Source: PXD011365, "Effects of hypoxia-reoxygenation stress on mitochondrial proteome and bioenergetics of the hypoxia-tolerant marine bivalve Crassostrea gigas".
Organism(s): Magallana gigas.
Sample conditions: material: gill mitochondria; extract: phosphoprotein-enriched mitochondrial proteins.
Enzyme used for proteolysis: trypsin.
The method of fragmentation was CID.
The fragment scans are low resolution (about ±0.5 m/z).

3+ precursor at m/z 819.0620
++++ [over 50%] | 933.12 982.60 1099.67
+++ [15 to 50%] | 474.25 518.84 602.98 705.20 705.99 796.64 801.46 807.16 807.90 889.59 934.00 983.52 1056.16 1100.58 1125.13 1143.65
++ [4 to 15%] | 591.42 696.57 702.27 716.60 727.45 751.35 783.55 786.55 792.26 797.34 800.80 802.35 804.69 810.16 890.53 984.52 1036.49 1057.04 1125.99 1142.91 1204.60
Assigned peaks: 1036.49 = y_9, 518.84 = y_9^2+, 1204.60 = y_11 +PA, 602.98 = y_11^2+, 716.60 = y_14^2+ +GGL, 796.64 = y_15^2+ +C(cam), 889.59 = y_16^2+ +W, 933.12 = y_17^2+ +S, 982.60 = y_18^2+ +V, 1056.16 = y_19^2+ +F, 1099.67 = y_20^2+ +S, 1142.91 = y_21^2+ +S, 591.42 = b_5, 474.25 = b_4-H2O
Putative IDs:
#1 (cam)-ISSFVSWC(cam)GGLPAPEHSNSPIR (75%)